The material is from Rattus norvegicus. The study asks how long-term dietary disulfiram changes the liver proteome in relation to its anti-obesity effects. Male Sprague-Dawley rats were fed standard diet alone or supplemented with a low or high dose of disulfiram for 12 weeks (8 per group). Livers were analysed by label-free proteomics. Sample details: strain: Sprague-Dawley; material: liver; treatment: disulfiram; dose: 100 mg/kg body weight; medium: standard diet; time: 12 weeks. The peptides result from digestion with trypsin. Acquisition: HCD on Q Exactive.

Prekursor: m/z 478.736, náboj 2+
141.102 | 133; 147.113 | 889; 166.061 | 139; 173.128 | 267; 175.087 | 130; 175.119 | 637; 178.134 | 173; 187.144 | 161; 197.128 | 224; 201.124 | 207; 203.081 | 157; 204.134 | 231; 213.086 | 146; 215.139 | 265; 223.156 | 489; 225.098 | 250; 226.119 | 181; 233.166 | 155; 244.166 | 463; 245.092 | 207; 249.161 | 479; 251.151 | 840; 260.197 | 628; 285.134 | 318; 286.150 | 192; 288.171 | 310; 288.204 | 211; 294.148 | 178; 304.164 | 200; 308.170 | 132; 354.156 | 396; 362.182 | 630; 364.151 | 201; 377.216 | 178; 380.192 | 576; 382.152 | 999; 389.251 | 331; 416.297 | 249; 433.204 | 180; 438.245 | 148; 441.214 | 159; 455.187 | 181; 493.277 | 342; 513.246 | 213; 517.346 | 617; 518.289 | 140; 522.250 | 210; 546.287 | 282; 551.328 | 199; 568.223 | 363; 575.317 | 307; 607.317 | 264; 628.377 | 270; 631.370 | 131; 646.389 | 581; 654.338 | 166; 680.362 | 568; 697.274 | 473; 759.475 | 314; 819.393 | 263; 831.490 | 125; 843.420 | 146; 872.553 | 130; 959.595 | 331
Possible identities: {"FN(-nh3)HWELK": 0.50, "other": 0.50}
Measured neutral mass: 955.457 Da
Identified fragments:
147.113	y1+
245.092	b2+
260.197	y2+
354.156	a3+
382.152	b3+
568.223	b4+
575.317	y4+
697.274	b5+